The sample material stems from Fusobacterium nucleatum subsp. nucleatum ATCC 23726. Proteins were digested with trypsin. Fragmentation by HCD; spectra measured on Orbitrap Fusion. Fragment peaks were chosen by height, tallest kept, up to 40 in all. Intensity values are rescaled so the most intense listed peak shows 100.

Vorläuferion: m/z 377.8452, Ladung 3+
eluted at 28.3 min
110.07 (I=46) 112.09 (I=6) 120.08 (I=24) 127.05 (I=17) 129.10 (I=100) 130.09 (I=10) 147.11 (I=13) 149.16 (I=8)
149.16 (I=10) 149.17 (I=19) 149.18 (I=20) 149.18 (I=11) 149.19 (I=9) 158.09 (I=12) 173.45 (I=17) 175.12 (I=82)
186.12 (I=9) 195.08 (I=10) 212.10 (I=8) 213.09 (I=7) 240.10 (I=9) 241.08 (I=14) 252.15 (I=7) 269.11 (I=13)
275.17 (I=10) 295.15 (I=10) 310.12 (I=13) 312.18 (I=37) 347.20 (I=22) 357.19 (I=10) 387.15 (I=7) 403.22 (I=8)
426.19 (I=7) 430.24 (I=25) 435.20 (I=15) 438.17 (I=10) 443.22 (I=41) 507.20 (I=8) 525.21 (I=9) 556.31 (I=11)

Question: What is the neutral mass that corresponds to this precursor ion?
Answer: By the relation M = (m/z − 1.00728) × 3, M is 1130.514 Da.

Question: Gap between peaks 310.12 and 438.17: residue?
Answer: The spacing comes out at 128.05. That corresponds to glutamine (Q), residue mass 128.06.

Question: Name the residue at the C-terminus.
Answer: R, arginine.

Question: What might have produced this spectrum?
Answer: {"DGHQSLM[+15.9949]ATR": 0.99}

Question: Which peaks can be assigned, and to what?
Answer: 110.07 = H immonium, 112.09 = R-NH3 immonium, 158.09 = y1-NH3, 175.12 = y1, 310.12 = b3, 347.20 = y3, 430.24 = y4-CH4SO, 438.17 = b4, 507.20 = b5-H2O, 525.21 = b5

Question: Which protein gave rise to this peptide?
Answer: HMGL-like protein (oadA, D5RB19), residues 13 to 22.

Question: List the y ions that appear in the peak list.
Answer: y1 and y3.

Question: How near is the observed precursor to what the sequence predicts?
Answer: The mass error is -0.1 ppm, as the calculated m/z is 377.8452.